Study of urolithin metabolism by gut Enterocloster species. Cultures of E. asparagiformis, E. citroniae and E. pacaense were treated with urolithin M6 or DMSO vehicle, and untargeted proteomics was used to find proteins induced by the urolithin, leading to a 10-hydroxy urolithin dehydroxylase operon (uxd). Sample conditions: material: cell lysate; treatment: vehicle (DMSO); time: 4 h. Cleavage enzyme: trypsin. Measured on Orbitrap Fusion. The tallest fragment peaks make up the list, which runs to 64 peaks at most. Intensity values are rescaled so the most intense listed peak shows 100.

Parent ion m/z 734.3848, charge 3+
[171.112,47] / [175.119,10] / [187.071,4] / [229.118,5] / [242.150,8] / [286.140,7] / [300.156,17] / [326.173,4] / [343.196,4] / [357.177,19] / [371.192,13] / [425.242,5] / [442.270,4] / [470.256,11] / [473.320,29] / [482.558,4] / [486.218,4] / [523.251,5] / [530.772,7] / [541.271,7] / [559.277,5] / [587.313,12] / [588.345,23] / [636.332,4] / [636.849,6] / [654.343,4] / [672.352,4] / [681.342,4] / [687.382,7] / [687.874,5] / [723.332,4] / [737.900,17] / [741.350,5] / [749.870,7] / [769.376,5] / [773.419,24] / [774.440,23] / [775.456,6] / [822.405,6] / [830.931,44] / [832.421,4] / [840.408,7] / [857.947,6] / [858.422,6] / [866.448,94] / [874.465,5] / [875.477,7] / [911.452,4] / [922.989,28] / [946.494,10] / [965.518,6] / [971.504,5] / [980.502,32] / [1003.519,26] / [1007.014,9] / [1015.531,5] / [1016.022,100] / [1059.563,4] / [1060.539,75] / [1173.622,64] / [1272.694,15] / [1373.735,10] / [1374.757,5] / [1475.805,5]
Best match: AVADLADATTVIGGGDSVN(deam)AVKR
P(correct): 99%
Not ruled out: none
Mods: deamidation on N19 | Theoretical neutral mass: 2200.1335 Da | Precursor error: -0.4 ppm | Explained intensity: 84% | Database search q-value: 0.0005 | Source protein: Phosphoglycerate kinase (pgk, A0AA41K8E6) | Taxon: Enterocloster citroniae
Peak identities: 171.112 b2 | 175.119 y1 | 187.071 internal-AD | 229.118 internal-DL | 242.150 b3 | 286.140 internal-VAD | 300.156 internal-ADL | 357.177 b4 | 371.192 internal-ADLA | 470.256 b5 | 473.320 y4 | 530.772 y11^2 | 587.313 y12^2 | 588.345 y5 | 636.849 y13^2 | 687.382 y14^2 | 737.900 y15^2 | 773.419 y16^2 | 774.440 y7 | 822.405 y17-NH3^2 | 830.931 y17^2 | 866.448 y18^2 | 911.452 b10-H2O | 922.989 y19^2 | 946.494 y9 | 971.504 y20-H2O^2 | 980.502 y20^2 | 1003.519 y10 | 1007.014 y21-H2O^2 | 1016.022 y21^2 | 1060.539 y11 | 1173.622 y12 | 1272.694 y13 | 1373.735 y14